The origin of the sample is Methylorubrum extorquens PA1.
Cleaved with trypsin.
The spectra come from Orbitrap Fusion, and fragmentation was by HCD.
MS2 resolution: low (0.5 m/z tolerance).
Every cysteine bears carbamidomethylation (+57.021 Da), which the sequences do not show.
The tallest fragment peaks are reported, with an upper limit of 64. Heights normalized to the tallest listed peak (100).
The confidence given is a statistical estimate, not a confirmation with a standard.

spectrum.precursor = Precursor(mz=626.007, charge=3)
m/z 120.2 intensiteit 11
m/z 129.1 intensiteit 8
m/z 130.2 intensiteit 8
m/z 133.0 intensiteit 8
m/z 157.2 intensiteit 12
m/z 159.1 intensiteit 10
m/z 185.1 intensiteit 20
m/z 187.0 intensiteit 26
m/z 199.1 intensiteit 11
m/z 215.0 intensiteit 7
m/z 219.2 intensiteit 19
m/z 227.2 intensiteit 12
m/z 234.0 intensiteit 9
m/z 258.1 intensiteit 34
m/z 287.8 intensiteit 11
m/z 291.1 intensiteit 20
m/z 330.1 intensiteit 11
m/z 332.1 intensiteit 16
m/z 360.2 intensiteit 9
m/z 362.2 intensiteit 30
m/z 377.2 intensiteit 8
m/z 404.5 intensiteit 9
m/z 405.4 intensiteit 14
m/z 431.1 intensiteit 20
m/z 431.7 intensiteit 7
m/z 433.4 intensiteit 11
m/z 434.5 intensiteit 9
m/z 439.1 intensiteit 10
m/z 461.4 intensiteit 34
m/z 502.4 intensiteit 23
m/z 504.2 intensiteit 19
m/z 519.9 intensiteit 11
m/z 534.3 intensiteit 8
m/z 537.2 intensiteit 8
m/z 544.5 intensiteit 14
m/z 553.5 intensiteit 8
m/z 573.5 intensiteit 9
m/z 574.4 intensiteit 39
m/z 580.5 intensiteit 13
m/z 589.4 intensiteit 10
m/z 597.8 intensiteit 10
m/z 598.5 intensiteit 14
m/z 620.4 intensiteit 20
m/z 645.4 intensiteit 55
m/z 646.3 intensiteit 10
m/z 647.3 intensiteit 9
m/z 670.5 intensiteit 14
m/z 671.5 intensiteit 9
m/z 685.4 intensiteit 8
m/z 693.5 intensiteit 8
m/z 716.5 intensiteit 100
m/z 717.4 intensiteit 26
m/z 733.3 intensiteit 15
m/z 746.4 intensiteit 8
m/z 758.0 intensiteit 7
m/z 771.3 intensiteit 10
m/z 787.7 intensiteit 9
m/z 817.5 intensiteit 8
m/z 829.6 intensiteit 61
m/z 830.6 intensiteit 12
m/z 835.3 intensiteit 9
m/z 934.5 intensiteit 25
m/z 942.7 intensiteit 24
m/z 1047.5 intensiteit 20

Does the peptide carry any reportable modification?
Negative.

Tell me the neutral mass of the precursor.
In daltons, 1874.999, from (m/z − 1.00728) × 3.

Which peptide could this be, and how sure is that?
ADAFVTDDVLLAALVAGSK (confidence 0.99)

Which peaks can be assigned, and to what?
y8 716.5, y9 829.6, y7 645.4, y6 574.4, y5 461.4, b3 258.1, y4 362.2, y8+i 717.4, b2 187.0, b9 934.5, y10 942.7, y3 291.1, b10 1047.5, parent-H2O(3+) 620.4, b5 504.2, b4 405.4, y9+i 830.6, imm(F) 120.2, y6(2+) 287.8, a2 159.1, y7+i 646.3, b8 835.3, y2 234.0, b8-H2O 817.5, y1-H2O 129.1, b15(2+) 758.0

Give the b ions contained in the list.
b2, b3, b4, b5, b8, b9, b10 and b15.

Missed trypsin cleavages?
Zero.

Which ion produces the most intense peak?
m/z 716.5 is labelled y8, which refers to the last 8 residues (AALVAGSK), charge 1+.